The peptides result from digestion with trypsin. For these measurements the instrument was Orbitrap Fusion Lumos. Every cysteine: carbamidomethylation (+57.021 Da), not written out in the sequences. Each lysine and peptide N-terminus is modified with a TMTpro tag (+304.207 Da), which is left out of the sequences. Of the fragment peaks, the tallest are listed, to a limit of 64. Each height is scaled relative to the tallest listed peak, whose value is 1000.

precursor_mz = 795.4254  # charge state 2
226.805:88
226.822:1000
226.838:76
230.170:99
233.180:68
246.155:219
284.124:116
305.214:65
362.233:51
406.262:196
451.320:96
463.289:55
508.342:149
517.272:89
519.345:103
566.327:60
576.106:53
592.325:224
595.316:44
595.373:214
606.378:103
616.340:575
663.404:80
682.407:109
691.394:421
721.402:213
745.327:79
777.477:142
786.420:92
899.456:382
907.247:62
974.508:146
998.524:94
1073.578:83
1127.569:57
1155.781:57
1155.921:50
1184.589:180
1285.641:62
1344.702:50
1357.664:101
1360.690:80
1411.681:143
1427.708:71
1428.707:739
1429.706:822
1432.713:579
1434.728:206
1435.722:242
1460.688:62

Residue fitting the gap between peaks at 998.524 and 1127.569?
A residue mass of 129.043, that of glutamate (E), matches the observed gap of 129.045.

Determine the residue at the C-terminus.
Arginine [R].

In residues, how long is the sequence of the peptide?
13 residues long.

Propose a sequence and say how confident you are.
TGEVPADVAAQ(+0.98)AR
Estimated confidence: near certain, 98%

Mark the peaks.
y2 = 246.155; y5 = 517.272; y6 = 616.340; y9 = 899.456; y10 = 998.524; y11 = 1127.569; y12 = 1184.589; b1 = 406.262; b3 = 592.325; b4 = 691.394; b7 = 974.508; b8 = 1073.578; b11 = 1344.702; p-18^2 = 786.420; PAD internal = 284.124; cleaved tag = 305.214